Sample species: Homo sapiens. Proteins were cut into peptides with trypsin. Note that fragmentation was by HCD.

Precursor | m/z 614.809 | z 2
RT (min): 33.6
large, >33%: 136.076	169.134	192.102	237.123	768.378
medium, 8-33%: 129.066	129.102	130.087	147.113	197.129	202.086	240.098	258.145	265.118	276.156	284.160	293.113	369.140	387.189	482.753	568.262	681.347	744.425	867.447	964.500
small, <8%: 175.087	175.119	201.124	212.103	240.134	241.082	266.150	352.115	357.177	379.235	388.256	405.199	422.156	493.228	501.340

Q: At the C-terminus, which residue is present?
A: K, that is, lysine.

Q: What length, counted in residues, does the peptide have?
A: Peptide length = 10 residues.

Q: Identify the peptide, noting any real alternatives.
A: YTPVSIYEEK
Reliability: very strong

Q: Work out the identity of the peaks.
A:
m/z 129.10: y1-H2O
m/z 130.09: y1-NH3
m/z 136.08: imm Y
m/z 147.11: y1
m/z 169.13: PV-CO internal
m/z 197.13: PV internal
m/z 201.12: SI internal
m/z 237.12: a2
m/z 258.15: y2-H2O
m/z 265.12: b2
m/z 266.15: PVS-H2O internal
m/z 276.16: y2
m/z 284.16: PVS internal
m/z 293.11: YE internal
m/z 387.19: y3-H2O
m/z 405.20: y3
m/z 422.16: YEE internal
m/z 482.75: y8^2+
m/z 493.23: SIYE internal
m/z 568.26: y4
m/z 681.35: y5
m/z 768.38: y6
m/z 867.45: y7
m/z 964.50: y8

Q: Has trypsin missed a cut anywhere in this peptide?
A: Zero.